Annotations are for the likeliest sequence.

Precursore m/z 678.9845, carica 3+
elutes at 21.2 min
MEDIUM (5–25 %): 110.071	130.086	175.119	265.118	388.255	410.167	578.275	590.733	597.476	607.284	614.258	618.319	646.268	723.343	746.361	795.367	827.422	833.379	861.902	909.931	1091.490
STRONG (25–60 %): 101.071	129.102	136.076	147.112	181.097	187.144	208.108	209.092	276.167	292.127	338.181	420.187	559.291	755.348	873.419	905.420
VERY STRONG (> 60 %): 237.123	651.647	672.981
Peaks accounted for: a1 at 101.07 | y1-H2O at 129.10 | y1-NH3 at 130.09 | y1 at 147.11 | b2-H2O at 208.11 | b2-NH3 at 209.09 | y4-H2O(2+) at 237.12 | b5-NH3 at 410.17 | y5 at 578.28 | parent-H2O(3+) at 672.98 | y13-CH4SO(2+) at 723.34 | y13(2+) at 755.35 | y15(2+) at 833.38 | y16(2+) at 861.90 | y17-CH4SO(2+) at 873.42 | y17(2+) at 905.42
Putative peptide: QPSGGVERPSSLM(ox)DSSQEK
Estimated probability: 90%
Modifications: oxidation on M13; Calculated mass: 2033.9324 Da; Precursor mass error: -0.4 ppm; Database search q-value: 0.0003; Protein: Regulation of nuclear pre-mRNA domain-containing protein 2 (Rprd2, Q6NXI6); Residues: 821-839; Taxon: Mus musculus

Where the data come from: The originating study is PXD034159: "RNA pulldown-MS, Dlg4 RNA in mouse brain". Source species: Mus musculus. Recorded for this sample: material: brain lysate; extract: RNA pulldown eluate (biotin elution). Enzymatic digestion was performed using trypsin. The data come from Q Exactive HF.